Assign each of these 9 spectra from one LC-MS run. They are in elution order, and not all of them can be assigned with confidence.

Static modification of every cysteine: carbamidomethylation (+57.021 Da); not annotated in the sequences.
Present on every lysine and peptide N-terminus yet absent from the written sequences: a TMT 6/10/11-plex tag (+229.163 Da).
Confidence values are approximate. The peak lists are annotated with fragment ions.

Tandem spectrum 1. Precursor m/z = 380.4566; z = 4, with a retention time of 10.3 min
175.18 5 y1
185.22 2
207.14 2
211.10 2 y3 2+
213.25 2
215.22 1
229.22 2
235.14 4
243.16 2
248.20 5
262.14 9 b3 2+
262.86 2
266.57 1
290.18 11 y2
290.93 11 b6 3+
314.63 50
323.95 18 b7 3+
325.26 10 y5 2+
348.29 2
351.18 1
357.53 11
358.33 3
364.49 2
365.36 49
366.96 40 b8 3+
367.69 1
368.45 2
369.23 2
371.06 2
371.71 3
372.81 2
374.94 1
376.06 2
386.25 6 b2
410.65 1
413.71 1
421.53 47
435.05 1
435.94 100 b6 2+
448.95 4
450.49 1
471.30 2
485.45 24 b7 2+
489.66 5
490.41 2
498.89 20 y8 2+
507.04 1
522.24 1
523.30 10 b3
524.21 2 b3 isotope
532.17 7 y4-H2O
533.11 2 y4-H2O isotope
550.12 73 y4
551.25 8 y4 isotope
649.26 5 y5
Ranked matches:
1. GVHPHIVEMDR, probability 99%
Theoretical neutral mass: 1517.7976 Da
Intensity explained: 62%
Organism: Homo sapiens
Residues the ladder does not order: G1-V2, P4-I6

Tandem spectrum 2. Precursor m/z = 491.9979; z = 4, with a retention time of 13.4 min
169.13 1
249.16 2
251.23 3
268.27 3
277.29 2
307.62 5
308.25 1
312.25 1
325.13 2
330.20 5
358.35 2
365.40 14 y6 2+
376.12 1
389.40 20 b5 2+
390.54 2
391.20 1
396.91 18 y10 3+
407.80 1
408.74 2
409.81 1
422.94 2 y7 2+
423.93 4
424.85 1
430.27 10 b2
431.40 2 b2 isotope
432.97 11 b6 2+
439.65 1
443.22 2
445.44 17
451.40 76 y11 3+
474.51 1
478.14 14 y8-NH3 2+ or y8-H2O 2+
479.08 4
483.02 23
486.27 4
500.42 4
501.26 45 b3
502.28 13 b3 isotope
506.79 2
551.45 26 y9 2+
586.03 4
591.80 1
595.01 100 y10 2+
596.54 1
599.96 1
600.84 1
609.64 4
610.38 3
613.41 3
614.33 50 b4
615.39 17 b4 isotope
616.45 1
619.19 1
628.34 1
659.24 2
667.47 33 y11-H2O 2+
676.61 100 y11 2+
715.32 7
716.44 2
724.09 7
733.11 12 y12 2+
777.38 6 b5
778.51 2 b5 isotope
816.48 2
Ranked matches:
1. TVAIYSEQDTGQMHR, probability 99%
Theoretical neutral mass: 1963.9625 Da
Intensity explained: 80%
Organism: Homo sapiens
Residues the ladder does not order: T1-V2, E7-Q8, T10-R15

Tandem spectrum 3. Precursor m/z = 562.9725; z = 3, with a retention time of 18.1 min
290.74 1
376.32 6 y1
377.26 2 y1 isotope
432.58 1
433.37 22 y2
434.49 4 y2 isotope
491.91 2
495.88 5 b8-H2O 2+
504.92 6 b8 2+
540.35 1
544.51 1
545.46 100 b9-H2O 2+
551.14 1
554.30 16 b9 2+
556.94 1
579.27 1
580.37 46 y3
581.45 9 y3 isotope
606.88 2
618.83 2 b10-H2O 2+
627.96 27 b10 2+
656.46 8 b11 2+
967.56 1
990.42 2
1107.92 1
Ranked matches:
1. ASDTSSETVFGK, probability 90%
Theoretical neutral mass: 1685.8878 Da
Intensity explained: 94%
Organism: Homo sapiens
Residues the ladder does not order: A1-T8

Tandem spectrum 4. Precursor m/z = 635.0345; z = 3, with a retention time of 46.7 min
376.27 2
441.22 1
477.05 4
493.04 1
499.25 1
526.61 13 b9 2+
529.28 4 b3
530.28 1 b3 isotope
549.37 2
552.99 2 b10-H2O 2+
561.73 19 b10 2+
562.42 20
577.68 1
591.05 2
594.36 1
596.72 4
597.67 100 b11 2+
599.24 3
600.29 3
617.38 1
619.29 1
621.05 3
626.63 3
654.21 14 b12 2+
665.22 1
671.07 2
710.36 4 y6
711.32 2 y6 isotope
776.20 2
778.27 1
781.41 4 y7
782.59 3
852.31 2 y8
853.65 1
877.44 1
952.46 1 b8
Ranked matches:
1. GLEPSPAAVAALPPEVR, probability 90%
Theoretical neutral mass: 1902.0778 Da
Intensity explained: 73%
Organism: Homo sapiens
Residues the ladder does not order: G1-E3, P4-A8, P13-R17

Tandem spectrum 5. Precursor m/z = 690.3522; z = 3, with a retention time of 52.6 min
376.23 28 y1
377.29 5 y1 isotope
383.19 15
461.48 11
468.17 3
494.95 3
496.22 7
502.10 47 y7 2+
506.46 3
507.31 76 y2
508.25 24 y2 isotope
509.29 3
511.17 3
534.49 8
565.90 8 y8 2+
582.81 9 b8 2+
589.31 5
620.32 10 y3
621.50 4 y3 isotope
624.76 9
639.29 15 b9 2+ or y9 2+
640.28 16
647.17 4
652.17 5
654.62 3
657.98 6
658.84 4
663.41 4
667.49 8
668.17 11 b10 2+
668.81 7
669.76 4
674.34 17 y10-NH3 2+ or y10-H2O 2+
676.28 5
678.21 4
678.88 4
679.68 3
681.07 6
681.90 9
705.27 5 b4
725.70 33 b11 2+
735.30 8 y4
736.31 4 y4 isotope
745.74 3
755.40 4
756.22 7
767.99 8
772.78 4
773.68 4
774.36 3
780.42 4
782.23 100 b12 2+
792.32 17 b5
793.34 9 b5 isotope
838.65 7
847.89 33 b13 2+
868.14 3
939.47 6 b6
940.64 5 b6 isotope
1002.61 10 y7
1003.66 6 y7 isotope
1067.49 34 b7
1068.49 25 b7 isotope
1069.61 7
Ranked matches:
1. ACDESFQPLGDIMK, probability 99%
Theoretical neutral mass: 2068.0375 Da
Intensity explained: 72%
Organism: Homo sapiens
Residues the ladder does not order: A1-E4, L9-G10

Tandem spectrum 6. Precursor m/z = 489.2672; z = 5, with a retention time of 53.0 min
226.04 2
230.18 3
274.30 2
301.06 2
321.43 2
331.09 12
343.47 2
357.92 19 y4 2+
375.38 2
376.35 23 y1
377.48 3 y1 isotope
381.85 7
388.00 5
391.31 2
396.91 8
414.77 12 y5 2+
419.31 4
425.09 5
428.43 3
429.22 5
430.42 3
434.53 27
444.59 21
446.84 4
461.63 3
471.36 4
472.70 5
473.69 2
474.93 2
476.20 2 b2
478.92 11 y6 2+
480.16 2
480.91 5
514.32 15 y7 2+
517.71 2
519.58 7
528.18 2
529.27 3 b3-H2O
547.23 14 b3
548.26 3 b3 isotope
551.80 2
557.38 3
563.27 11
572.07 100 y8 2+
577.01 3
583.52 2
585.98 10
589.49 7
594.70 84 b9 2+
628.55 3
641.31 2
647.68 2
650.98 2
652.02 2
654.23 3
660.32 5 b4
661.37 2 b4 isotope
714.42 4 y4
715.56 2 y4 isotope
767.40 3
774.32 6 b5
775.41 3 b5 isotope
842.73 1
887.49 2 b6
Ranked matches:
1. DMALNIGNEIDAQNPQIK, probability 99%
Theoretical neutral mass: 2441.2990 Da
Intensity explained: 60%
Organism: Homo sapiens
Residues the ladder does not order: D1-M2, G7-E9, P15-I17

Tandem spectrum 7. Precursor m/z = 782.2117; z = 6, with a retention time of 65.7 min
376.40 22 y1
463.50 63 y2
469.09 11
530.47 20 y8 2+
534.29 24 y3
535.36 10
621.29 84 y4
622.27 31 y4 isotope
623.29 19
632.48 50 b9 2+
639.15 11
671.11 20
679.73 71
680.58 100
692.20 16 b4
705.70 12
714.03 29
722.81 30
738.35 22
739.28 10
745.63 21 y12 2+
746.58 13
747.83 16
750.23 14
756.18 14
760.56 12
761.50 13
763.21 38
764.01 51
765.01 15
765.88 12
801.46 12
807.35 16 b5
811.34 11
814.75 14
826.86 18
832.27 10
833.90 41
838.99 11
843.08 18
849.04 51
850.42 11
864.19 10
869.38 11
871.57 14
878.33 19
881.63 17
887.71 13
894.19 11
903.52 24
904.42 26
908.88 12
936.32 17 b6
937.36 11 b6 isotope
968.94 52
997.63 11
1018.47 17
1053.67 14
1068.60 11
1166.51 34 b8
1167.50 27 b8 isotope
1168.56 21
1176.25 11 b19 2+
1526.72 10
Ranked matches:
1. AFDEDEDDPYVPM(ox)RPGVATPLVSSSDYMPMAPQNVSASK, probability 60%
2. AFDEDEDDPYVPMRPGVATPLVSSSDYM(ox)PMAPQNVSASK, probability 20%
3. AFDEDEDDPYVPMRPGVATPLVSSSDYMPM(ox)APQNVSASK, probability 5%
The peaks do not settle the modification site.
Organism: Homo sapiens

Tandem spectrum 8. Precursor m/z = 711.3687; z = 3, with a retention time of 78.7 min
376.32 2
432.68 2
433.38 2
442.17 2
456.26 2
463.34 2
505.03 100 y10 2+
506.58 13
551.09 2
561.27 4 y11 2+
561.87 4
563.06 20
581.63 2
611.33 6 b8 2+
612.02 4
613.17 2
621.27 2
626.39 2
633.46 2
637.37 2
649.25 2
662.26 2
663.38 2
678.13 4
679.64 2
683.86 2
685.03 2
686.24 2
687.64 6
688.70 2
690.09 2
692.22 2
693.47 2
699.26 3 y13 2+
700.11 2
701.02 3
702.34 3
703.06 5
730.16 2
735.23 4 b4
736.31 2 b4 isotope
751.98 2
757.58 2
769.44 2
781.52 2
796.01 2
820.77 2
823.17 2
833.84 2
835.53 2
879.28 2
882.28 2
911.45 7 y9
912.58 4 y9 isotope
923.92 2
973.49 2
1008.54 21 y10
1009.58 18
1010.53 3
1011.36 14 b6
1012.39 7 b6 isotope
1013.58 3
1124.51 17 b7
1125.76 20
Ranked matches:
1. EECSFELPPGALDGLLR, probability 99%
Theoretical neutral mass: 2131.0822 Da
Intensity explained: 51%
Organism: Homo sapiens
Residues the ladder does not order: E1-S4, F5-E6, P9-R17

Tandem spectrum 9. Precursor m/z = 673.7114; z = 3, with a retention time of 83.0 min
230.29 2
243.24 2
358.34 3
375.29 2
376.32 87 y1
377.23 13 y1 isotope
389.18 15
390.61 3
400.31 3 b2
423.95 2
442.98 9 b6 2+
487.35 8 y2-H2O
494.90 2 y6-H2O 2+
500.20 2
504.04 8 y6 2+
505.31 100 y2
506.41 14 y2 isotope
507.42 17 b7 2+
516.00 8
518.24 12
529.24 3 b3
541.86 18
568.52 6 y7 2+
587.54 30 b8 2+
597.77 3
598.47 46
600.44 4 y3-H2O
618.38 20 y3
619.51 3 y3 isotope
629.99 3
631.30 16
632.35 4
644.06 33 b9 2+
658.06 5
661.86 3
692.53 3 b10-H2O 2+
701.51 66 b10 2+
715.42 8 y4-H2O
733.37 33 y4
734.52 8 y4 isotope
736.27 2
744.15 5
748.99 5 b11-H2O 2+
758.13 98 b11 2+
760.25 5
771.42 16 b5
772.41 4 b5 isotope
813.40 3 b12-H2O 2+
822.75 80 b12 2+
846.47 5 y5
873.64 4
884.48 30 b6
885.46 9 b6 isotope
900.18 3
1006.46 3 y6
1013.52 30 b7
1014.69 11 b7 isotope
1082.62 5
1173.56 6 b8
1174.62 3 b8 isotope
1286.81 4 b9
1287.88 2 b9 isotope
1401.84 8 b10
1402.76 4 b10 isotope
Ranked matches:
1. AVEELLECLDLEK, probability 90%
Theoretical neutral mass: 2018.1011 Da
Intensity explained: 82%
Organism: Homo sapiens
Residues the ladder does not order: A1-V2, E4-L5

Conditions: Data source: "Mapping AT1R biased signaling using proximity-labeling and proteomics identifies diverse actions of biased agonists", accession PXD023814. The biological source of the sample is Homo sapiens. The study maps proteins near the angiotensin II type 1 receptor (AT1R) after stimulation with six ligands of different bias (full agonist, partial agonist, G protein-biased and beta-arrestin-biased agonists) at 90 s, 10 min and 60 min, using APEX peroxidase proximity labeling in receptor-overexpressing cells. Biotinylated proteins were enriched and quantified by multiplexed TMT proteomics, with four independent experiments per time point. Recorded for this sample: material: cells (streptavidin-enriched proximity-labeled proteins); genotype: doxycycline-inducible AT1R-APEX overexpression; extract: biotin-streptavidin enrichment; method: TMT multiplexed labeling, Orbitrap. Digestion enzyme: trypsin. Fragmented by CID. Fragment m/z values are accurate only to about 0.5.